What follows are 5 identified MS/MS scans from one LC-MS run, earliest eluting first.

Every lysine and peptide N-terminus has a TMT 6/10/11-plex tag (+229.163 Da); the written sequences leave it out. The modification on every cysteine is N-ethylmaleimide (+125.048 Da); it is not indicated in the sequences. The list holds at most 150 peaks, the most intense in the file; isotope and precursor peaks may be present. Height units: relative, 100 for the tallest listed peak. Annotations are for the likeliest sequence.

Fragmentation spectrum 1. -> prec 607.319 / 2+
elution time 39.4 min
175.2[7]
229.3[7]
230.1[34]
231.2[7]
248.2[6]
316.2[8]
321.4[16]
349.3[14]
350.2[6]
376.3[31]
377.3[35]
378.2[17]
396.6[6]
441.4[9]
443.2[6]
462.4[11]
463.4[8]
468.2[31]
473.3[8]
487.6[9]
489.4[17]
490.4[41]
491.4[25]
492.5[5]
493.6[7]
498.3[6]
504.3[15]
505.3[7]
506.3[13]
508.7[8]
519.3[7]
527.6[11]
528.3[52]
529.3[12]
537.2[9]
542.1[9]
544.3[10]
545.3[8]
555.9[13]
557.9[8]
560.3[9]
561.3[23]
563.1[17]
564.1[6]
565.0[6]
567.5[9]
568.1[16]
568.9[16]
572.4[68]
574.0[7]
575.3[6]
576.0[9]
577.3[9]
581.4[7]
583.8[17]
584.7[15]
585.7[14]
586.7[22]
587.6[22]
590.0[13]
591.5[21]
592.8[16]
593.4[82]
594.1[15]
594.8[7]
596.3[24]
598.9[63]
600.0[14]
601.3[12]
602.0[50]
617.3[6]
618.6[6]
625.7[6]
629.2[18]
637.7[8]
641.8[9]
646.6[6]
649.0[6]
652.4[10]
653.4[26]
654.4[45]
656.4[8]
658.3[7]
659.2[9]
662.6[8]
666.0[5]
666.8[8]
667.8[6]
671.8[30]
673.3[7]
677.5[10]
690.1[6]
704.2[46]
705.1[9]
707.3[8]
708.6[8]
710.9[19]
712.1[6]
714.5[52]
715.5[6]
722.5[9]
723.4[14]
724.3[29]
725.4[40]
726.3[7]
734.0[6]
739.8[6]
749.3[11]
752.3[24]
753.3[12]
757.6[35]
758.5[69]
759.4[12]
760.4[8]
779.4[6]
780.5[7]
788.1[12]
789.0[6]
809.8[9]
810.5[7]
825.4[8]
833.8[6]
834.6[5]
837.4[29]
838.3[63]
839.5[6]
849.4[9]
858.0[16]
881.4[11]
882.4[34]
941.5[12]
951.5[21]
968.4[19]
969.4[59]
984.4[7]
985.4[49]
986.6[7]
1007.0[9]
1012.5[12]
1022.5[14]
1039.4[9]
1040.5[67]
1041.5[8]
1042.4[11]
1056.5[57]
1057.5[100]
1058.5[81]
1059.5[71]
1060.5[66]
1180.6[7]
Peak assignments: 175.2 = y1+ +R | 561.3 = y4+ +CSA | 724.3 = y5+ +Y | 837.4 = y6+ +L | 377.3 = b1+ +F | 490.4 = b2+ +L | 653.4 = b3+ +Y | 881.4 = b4+ +C | 968.4 = b5+ +S | 1039.4 = b6+ +A | 316.2 = y3-NH3+ | 707.3 = y5-NH3+ | 349.3 = a1+ | 462.4 = a2+
Proposed sequence: FLYCSAR (good, 90%)
Share of listed intensity explained: 10% | Measured neutral mass: 1212.623 Da | Order not fixed by the main ion series: none

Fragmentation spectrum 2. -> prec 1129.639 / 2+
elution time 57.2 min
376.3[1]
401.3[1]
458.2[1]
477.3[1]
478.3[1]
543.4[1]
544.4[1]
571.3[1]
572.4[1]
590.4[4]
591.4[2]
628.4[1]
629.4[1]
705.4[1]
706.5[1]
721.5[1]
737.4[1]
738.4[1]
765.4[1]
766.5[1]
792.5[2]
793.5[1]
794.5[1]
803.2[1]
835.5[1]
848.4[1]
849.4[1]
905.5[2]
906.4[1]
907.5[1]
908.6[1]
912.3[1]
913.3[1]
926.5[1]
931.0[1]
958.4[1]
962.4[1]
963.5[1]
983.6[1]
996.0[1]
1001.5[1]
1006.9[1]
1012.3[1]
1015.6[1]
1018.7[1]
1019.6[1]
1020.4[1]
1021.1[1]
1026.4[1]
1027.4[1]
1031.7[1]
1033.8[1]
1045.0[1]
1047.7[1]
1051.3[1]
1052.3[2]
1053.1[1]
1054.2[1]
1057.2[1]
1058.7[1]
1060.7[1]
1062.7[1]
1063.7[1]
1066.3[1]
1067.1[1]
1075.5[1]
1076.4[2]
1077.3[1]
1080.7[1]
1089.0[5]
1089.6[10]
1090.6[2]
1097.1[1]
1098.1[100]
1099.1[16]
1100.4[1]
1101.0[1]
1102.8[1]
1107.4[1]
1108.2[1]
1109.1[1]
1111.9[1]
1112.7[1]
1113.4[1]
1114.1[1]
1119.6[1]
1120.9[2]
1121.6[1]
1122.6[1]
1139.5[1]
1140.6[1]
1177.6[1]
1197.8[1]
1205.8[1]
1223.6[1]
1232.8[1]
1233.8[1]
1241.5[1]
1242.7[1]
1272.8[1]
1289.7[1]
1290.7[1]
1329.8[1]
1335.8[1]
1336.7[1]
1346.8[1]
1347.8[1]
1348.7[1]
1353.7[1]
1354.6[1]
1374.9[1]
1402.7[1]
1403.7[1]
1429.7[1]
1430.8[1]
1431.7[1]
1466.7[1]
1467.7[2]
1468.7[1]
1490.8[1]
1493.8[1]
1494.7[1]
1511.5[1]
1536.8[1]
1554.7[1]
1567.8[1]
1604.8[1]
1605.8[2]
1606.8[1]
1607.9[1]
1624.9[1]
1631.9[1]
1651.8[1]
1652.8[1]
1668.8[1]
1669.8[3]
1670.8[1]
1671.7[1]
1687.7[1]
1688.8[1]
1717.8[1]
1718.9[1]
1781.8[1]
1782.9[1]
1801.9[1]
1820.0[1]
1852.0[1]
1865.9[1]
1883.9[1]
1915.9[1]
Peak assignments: 590.4 = y3+ +ITK | 792.5 = y5+ +SD | 1669.8 = y13-H2O+ | 1120.9 = precursor-H2O++ | 591.4 = y3+ M+1 | 793.5 = y5+ M+1 | 1670.8 = y13-H2O+ M+1
Proposed sequence: NGGLGHM[+15.9949]NITLLSDITK (good, 90%)
Share of listed intensity explained: 7% | Measured neutral mass: 2257.263 Da | Order not fixed by the main ion series: N1-L12, S13-D14, I15-K17

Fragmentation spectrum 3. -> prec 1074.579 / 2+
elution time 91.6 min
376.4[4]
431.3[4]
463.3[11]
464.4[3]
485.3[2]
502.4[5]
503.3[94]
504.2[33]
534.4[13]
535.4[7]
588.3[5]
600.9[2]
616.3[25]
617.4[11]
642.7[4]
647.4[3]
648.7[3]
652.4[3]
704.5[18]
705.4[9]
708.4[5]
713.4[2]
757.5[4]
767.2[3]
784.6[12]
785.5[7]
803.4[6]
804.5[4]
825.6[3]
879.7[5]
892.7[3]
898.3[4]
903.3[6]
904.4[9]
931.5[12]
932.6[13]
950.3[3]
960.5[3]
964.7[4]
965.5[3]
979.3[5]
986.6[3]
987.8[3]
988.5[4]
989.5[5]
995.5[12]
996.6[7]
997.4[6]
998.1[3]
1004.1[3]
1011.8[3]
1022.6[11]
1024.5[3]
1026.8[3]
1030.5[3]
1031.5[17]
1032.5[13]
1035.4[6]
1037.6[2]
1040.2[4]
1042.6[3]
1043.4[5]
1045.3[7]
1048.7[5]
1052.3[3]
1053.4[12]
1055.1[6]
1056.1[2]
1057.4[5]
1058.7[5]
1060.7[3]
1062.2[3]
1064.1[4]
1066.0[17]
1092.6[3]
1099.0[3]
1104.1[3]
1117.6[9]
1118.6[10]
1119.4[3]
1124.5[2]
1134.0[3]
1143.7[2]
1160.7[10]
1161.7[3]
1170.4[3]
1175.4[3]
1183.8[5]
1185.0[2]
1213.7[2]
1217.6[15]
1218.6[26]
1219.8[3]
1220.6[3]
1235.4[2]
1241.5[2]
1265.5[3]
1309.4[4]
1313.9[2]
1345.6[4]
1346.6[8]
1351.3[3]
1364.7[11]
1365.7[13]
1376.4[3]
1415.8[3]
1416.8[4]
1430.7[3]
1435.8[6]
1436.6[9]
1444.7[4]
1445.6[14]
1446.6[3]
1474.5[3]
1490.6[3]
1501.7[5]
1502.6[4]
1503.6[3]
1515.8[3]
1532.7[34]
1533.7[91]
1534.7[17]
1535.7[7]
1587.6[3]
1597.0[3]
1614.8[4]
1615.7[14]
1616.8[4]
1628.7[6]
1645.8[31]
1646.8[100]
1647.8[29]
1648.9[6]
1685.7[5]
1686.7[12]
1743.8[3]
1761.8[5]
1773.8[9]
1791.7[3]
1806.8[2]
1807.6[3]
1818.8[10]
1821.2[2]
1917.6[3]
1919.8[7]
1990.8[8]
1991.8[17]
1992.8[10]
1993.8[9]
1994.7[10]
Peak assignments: 376.4 = y1+ +K | 463.3 = y2+ +S | 534.4 = y3+ +A | 647.4 = y4+ +I | 704.5 = y5+ +G | 803.4 = y6+ +V | 1031.5 = y7+ +C | 1160.7 = y8+ +E | 1217.6 = y9+ +G | 1364.7 = y10+ +F | 1435.8 = y11+ +A | 1532.7 = y12+ +P | 1645.8 = y13+ +L | 503.3 = b3+ +TGD | 616.3 = b4+ +L | 713.4 = b5+ +P | 784.6 = b6+ +A | 931.5 = b7+ +F | 988.5 = b8+ +G | 1117.6 = b9+ +E | 1345.6 = b10+ +C | 1444.7 = b11+ +V | 1501.7 = b12+ +G | 1614.8 = b13+ +I | 1685.7 = b14+ +A | 1346.6 = y10-H2O+ | 1515.8 = y12-NH3+ | 485.3 = b3-H2O+ | 588.3 = a4+ | 464.4 = y2+ M+1 | 504.2 = b3+ M+1 | 617.4 = b4+ M+1 | 705.4 = y5+ M+1 | 1032.5 = y7+ M+1 | 1161.7 = y8+ M+1 | 1502.6 = b12+ M+1
Proposed sequence: TGDLPAFGECVGIASK (firm, 99%)
Share of listed intensity explained: 36% | From protein: Talin-2 (Tln2, Q71LX4) | Taxon: Mus musculus | Measured neutral mass: 2147.143 Da | Order not fixed by the main ion series: T1-D3

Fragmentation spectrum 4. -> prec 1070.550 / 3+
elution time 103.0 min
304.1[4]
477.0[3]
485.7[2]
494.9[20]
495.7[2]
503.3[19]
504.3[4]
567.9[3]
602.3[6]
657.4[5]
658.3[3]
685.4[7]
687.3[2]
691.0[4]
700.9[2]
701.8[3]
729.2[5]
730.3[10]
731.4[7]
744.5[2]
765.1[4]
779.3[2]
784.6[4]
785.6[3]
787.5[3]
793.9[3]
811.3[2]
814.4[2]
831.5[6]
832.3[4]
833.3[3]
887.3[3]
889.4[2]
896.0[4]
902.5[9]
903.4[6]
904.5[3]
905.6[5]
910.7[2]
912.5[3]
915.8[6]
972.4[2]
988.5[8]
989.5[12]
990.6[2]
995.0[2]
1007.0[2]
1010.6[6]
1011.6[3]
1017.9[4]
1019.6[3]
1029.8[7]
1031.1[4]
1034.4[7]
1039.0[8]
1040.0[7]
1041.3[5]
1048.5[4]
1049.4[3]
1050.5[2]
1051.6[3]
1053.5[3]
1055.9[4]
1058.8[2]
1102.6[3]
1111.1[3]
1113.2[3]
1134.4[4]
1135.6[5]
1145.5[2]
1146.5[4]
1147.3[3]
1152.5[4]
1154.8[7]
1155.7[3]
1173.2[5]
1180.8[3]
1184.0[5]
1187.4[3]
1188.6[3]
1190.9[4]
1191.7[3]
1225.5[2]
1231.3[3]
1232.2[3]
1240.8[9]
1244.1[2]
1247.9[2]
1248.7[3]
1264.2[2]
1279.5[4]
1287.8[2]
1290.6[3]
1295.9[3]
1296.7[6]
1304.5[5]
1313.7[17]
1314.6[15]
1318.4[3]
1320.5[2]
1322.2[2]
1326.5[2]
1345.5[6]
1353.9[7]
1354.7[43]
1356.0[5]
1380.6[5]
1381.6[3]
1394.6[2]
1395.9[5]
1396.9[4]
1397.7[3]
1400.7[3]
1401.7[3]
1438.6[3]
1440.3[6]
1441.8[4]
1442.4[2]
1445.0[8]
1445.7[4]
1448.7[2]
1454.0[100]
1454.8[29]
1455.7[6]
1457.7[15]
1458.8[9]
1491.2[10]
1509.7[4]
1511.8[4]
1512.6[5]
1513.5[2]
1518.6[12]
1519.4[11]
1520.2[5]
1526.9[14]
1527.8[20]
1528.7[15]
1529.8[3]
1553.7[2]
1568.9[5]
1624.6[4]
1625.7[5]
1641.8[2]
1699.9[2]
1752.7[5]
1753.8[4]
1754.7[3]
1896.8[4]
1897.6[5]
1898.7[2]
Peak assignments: 304.1 = y2+ +ER | 889.4 = y5+ +LKD | 988.5 = y6+ +V | 494.9 = y6++ | 1313.7 = y9+ +PLD | 1400.7 = y10+ +S | 1457.7 = y11+ +G | 1240.8 = y19++ | 503.3 = b3+ +TGD | 602.3 = b4+ +V | 730.3 = b5+ +Q | 831.5 = b6+ +T | 902.5 = b7+ +A | 989.5 = b8+ +S | 1152.5 = b9+ +Y | 1380.6 = b10+ +C | 1752.7 = b13+ +MLQ | 1896.8 = b15+ +GS | 1454.0 = b22++ | 1518.6 = b23++ +E | 814.4 = b6-NH3+ | 972.4 = b8-NH3+ | 504.3 = b3+ M+1 | 903.4 = b7+ M+1 | 990.6 = b8+ M+1 | 1314.6 = y9+ M+1 | 1381.6 = b10+ M+1 | 1401.7 = y10+ M+1 | 1458.8 = y11+ M+1 | 1753.8 = b13+ M+1 | 1897.6 = b15+ M+1
Proposed sequence: TGDVQTASYCMLQGSPLDVLKDER (firm, 99%)
Share of listed intensity explained: 37% | From protein: GATOR2 complex protein MIOS (Mios, Q8VE19) | Taxon: Mus musculus | Measured neutral mass: 3208.628 Da | Order not fixed by the main ion series: T1-D3, M11-Q13, P16-D18, L20-D22

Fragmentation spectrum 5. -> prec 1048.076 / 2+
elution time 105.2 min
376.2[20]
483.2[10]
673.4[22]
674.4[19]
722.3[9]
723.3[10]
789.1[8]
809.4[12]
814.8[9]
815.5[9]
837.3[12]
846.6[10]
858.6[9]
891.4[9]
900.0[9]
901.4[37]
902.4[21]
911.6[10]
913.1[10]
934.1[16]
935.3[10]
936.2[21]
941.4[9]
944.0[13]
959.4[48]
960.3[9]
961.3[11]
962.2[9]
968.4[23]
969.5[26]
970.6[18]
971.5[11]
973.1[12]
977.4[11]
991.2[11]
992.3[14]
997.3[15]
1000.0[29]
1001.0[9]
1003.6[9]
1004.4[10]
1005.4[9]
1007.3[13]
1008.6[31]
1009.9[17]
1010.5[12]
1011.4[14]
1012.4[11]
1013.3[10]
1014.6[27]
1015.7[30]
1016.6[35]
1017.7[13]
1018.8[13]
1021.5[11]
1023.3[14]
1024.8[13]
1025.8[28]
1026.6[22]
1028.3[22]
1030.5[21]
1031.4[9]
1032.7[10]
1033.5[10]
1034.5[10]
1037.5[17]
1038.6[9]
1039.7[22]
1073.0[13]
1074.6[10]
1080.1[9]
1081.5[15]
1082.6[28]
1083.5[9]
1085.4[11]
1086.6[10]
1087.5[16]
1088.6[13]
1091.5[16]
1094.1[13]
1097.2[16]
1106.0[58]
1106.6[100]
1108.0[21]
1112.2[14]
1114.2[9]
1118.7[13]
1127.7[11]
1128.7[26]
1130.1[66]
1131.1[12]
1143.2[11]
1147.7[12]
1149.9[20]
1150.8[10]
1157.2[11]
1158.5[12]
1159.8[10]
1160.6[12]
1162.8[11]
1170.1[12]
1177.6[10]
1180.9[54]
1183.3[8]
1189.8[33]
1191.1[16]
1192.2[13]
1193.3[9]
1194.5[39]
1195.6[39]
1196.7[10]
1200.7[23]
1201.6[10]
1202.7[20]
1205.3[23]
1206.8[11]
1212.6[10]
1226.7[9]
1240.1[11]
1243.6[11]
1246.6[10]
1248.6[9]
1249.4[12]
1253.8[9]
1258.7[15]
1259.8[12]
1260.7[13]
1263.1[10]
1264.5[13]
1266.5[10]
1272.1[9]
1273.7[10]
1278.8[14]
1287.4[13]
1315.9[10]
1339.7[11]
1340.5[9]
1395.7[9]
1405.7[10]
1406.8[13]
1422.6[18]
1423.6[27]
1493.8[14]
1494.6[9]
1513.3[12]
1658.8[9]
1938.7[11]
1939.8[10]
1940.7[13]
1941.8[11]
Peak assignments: 376.2 = y1+ +K | 673.4 = y4+ +PSL | 901.4 = y5+ +C | 1014.6 = y6+ +L | 1127.7 = y7+ +L | 1258.7 = y8+ +M | 837.3 = b6+ | 968.4 = b7+ +M | 1081.5 = b8+ +L | 1194.5 = b9+ +L | 1422.6 = b10+ +C | 809.4 = a6+ | 1405.7 = y9+ or b10-NH3+ | 902.4 = y5+ M+1 | 1259.8 = y8+ M+1
Proposed sequence: GSTQSFMLLCPSLK (good, 90%)
Share of listed intensity explained: 12% | From protein: Pre-rRNA-processing protein TSR1 homolog (Tsr1, Q5SWD9) | Taxon: Mus musculus | Measured neutral mass: 2094.137 Da | Order not fixed by the main ion series: G1-F6, P11-L13

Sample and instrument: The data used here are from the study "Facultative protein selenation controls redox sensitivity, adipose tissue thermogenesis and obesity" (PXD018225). organism=Mus musculus. Enzymatic digestion was performed using trypsin. Mass spectrometer: LTQ Orbitrap Velos. Fragmentation method: CID. Fragment tolerance: 0.5 m/z.